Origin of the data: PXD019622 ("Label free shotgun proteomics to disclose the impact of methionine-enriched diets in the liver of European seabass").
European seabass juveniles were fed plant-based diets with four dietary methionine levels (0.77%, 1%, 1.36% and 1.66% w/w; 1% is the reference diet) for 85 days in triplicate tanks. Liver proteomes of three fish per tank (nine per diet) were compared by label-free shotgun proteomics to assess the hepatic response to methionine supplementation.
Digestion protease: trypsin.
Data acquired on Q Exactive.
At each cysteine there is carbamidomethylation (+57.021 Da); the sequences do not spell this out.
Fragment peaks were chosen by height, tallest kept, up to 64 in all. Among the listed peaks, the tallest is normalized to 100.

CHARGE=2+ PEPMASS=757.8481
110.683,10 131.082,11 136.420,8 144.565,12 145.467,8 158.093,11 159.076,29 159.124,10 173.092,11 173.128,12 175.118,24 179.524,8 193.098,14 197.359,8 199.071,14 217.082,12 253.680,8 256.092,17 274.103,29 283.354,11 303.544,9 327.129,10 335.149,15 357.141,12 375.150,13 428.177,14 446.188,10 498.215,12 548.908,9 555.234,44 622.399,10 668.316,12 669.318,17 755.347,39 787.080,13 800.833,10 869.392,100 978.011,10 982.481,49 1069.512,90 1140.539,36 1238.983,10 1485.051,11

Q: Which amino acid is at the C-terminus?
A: R, that is, arginine.

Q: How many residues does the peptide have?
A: The peptide has 14 residues.

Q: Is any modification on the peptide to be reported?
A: No reportable modification.

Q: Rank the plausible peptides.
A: TGDTASLNSLGYCR - 0.99

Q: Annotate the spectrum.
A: 175.118 = y1, 335.149 = y2, 498.215 = y3, 555.234 = y4, 668.316 = y5, 755.347 = y6, 869.392 = y7, 982.481 = y8, 1069.512 = y9, 1140.539 = y10, 159.076 = b2, 274.103 = b3, 375.150 = b4, 446.188 = b5, 158.093 = y1-NH3, 256.092 = b3-H2O, 357.141 = b4-H2O, 428.177 = b5-H2O, 131.082 = a2, 173.092 = int TA, 199.071 = int DT-H2O, 217.082 = int DT

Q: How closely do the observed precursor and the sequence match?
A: The error is -1.0 ppm, given a calculated m/z of 757.8488.

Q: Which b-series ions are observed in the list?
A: b2, b3, b4 and b5.

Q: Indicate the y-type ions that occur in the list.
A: y1, y2, y3, y4, y5, y6, y7, y8, y9 and y10.

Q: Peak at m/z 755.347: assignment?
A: m/z 755.347 is due to y6, that is, the last 6 residues (SLGYCR), charge 1+.